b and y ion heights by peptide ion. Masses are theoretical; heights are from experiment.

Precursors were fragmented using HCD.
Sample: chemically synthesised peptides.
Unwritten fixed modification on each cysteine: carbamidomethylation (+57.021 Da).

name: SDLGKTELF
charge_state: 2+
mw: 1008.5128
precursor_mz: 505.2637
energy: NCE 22
mz: [166.09, 203.07, 279.17, 316.15, 366.18, 373.17, 404.23, 408.21, 422.72, 461.75, 501.27, 509.26, 602.31, 637.36, 694.38, 731.36, 807.46, 844.44, 922.49]
intensity: [100, 51, 16, 19, 4, 3, 33, 2, 10, 2, 3, 2, 2, 6, 90, 37, 72, 97, 4]
annotation: ["y1", "b2", "y2", "b3", "b7^2", "b4", "y7^2", "y3", "b8^2", "y8^2", "b5", "y4", "b6", "y5", "y6", "b7", "y7", "b8", "y8"]

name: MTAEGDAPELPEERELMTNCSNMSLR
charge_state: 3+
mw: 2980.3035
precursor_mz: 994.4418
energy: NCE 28
mz: [175.12, 233.10, 288.20, 304.13, 433.18, 605.22, 806.37, 870.89, 983.94, 1040.48, 1105.01, 1153.53, 1189.05, 1246.56, 1275.08, 1339.60, 1375.11]
intensity: [6, 12, 4, 5, 6, 5, 5, 6, 35, 22, 6, 100, 38, 5, 28, 16, 16]
annotation: ["y1", "b2", "y2", "b3", "b4", "b6", "y13^2", "y14^2", "y16^2", "y17^2", "y18^2", "y19^2", "y20^2", "y21^2", "y22^2", "y23^2", "y24^2"]

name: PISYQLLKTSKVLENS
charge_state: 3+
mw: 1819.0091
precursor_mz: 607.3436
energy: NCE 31
mz: [106.05, 211.14, 220.09, 298.18, 349.14, 461.24, 462.22, 503.28, 566.32, 589.30, 630.37, 679.91, 680.40, 702.38, 736.45, 761.93, 776.41, 800.97, 805.44, 815.47, 861.99, 877.46, 1005.56, 1118.64, 1231.73]
intensity: [17, 54, 25, 16, 9, 7, 8, 7, 3, 32, 8, 11, 12, 28, 4, 13, 12, 8, 100, 13, 34, 26, 20, 8, 3]
annotation: ["y1", "b2", "y2", "b3", "y3", "b4", "y4", "y9^2", "b10^2", "b5", "b11^2", "b12^2", "y12^2", "b6", "b13^2", "y13^2", "y7", "b14^2", "y14^2", "b7", "y15^2", "y8", "y9", "y10", "y11"]

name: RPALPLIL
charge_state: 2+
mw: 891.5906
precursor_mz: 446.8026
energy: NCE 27
mz: [132.10, 245.19, 268.17, 324.71, 381.26, 438.28, 455.32, 648.42, 761.50]
intensity: [13, 10, 16, 2, 1, 15, 1, 100, 25]
annotation: ["y1", "y2", "b5^2", "b6^2", "b7^2", "b4", "y4", "b6", "b7"]

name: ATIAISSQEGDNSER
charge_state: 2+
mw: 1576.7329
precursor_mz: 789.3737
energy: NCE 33
mz: [173.09, 175.12, 286.18, 304.16, 357.21, 391.19, 470.30, 505.24, 511.21, 611.27, 677.28, 806.33, 934.39, 1021.42, 1108.45, 1221.53, 1274.59, 1292.57, 1405.66]
intensity: [9, 14, 28, 3, 60, 4, 4, 21, 6, 1, 22, 18, 10, 34, 100, 32, 2, 22, 2]
annotation: ["b2", "y1", "b3", "y2", "b4", "y3", "b5", "y4", "y9^2", "y11^2", "y6", "y7", "y8", "y9", "y10", "y11", "b13", "y12", "y13"]

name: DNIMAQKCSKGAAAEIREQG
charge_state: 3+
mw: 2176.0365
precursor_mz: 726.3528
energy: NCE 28
mz: [204.10, 230.08, 343.16, 474.20, 489.24, 545.24, 565.30, 588.78, 602.33, 617.29, 652.81, 673.30, 688.83, 723.85, 731.37, 752.88, 802.41, 816.91, 852.43, 873.44, 917.95, 922.96, 944.48, 974.49, 1001.50, 1048.46]
intensity: [3, 94, 56, 12, 4, 7, 7, 3, 20, 8, 7, 3, 18, 4, 19, 19, 26, 22, 73, 27, 100, 5, 10, 19, 33, 5]
annotation: ["y2", "b2", "b3", "b4", "y4", "b5", "y11^2", "b10^2", "y5", "b11^2", "b12^2", "b6", "y13^2", "b14^2", "y6", "y14^2", "y7", "y15^2", "y16^2", "y8", "y17^2", "b17^2", "y9", "y18^2", "y10", "b9"]

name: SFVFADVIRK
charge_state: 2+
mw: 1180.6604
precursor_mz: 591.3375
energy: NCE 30
mz: [147.11, 235.11, 303.21, 334.18, 351.22, 416.30, 424.75, 474.29, 481.24, 515.37, 547.82, 630.39, 701.43, 848.50, 947.57, 1035.56]
intensity: [19, 87, 7, 39, 3, 7, 21, 37, 5, 16, 7, 31, 58, 100, 43, 3]
annotation: ["y1", "b2", "y2", "b3", "y6^2", "y3", "y7^2", "y8^2", "b4", "y4", "y9^2", "y5", "y6", "y7", "y8", "b9"]

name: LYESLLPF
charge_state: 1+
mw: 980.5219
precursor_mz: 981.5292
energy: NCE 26
mz: [263.14, 277.15, 376.22, 493.23, 606.31, 719.40]
intensity: [55, 31, 30, 36, 100, 44]
annotation: ["y2", "b2", "y3", "b4", "b5", "b6"]

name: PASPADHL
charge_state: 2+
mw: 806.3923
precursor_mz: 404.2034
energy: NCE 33
mz: [132.10, 169.10, 256.13, 269.16, 276.64, 338.66, 384.19, 455.22, 539.25, 552.28, 639.31, 676.30, 710.35]
intensity: [9, 94, 45, 82, 11, 10, 37, 19, 26, 100, 80, 2, 61]
annotation: ["y1", "b2", "b3", "y2", "y5^2", "b7^2", "y3", "y4", "b6", "y5", "y6", "b7", "y7"]

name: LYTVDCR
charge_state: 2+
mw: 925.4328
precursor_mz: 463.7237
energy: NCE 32
mz: [175.12, 277.15, 335.15, 378.20, 450.18, 549.24, 650.29, 813.36]
intensity: [5, 13, 76, 2, 17, 17, 100, 23]
annotation: ["y1", "b2", "y2", "b3", "y3", "y4", "y5", "y6"]

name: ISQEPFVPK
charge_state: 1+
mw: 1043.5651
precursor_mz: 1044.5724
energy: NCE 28
mz: [244.17, 329.18, 343.23, 458.22, 555.28, 587.36, 702.35, 716.40, 801.41, 844.46]
intensity: [27, 5, 8, 34, 9, 72, 29, 6, 100, 6]
annotation: ["y2", "b3", "y3", "b4", "b5", "y5", "b6", "y6", "b7", "y7"]

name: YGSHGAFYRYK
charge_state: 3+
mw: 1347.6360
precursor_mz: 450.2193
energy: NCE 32
mz: [147.11, 221.09, 223.10, 310.18, 315.17, 388.71, 424.23, 452.74, 466.28, 520.24, 521.27, 564.78, 573.24, 593.29, 601.77, 629.34, 776.41, 847.45, 904.47]
intensity: [6, 16, 3, 6, 3, 13, 3, 16, 16, 10, 87, 19, 6, 100, 3, 39, 42, 23, 87]
annotation: ["y1", "b2", "b4^2", "y2", "y4^2", "y5^2", "y6^2", "y7^2", "y3", "b9^2", "y8^2", "y9^2", "b6", "y10^2", "b10^2", "y4", "y5", "y6", "y7"]